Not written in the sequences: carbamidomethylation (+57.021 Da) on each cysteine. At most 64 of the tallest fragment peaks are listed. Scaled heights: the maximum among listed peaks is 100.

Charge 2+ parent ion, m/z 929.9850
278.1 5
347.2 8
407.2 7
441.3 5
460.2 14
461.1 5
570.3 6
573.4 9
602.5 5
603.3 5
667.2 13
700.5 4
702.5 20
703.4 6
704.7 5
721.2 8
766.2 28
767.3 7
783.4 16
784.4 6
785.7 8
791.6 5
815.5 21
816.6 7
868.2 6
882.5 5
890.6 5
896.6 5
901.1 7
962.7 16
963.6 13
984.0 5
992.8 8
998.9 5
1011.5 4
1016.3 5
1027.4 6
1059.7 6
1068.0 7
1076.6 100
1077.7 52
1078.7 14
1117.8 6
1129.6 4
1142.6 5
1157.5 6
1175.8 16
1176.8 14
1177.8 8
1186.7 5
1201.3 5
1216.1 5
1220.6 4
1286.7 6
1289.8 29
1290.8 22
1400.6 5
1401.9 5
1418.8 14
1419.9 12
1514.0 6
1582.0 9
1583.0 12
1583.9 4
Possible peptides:
* YNYENVNFLEILLSK [0.99]
Modified residues: none; Theoretical neutral mass: 1857.9513 Da; Precursor mass error: +2.2 ppm; Matched intensity: 72%; Taxon: Mesomycoplasma hyopneumoniae; Observed mass: 1857.955 Da; Residues whose order the peaks leave open: Y1-N2, L13-K15
Assignments:
278.1 5 b2+
347.2 8 y3+
407.2 7 unknown
441.3 5 b3+
460.2 14 y4+
461.1 5 y4+ 13C
570.3 6 b4+
573.4 9 y5+
602.5 5 unknown
603.3 5 unknown
667.2 13 b5-NH3+
700.5 4 unknown
702.5 20 y6+
703.4 6 y6+ 13C
704.7 5 unknown
721.2 8 unknown
766.2 28 b6-NH3+
767.3 7 b6-NH3+ 13C
783.4 16 b6+
784.4 6 b6+ 13C
785.7 8 unknown
791.6 5 y13++
815.5 21 y7+
816.6 7 y7+ 13C
868.2 6 unknown
882.5 5 unknown
890.6 5 unknown
896.6 5 unknown
901.1 7 unknown
962.7 16 y8+
963.6 13 unknown
984.0 5 unknown
992.8 8 unknown
998.9 5 unknown
1011.5 4 unknown
1016.3 5 unknown
1027.4 6 b8-NH3+
1059.7 6 y9-NH3+
1068.0 7 unknown
1076.6 100 y9+
1077.7 52 y9+ 13C
1078.7 14 unknown
1117.8 6 unknown
1129.6 4 a9+
1142.6 5 unknown
1157.5 6 b9+
1175.8 16 y10+
1176.8 14 y10+ 13C
1177.8 8 unknown
1186.7 5 unknown
1201.3 5 unknown
1216.1 5 unknown
1220.6 4 unknown
1286.7 6 b10+
1289.8 29 y11+
1290.8 22 y11+ 13C
1400.6 5 unknown
1401.9 5 y12-NH3+
1418.8 14 y12+
1419.9 12 y12+ 13C
1514.0 6 unknown
1582.0 9 y13+
1583.0 12 unknown
1583.9 4 unknown

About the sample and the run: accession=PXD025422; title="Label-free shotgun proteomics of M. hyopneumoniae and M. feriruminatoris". Species in the dataset: Mesomycoplasma hyopneumoniae 232 and Mycoplasma feriruminatoris. Recorded for this sample: strain: 232; material: cells; medium: Hayflick medium without glucose with 0.5% sodium pyruvate; time: 48 h growth. Proteolytic enzyme: trypsin. Mass spectrometer LTQ Orbitrap Velos, fragmentation CID. The fragment scans are low resolution (about ±0.5 m/z).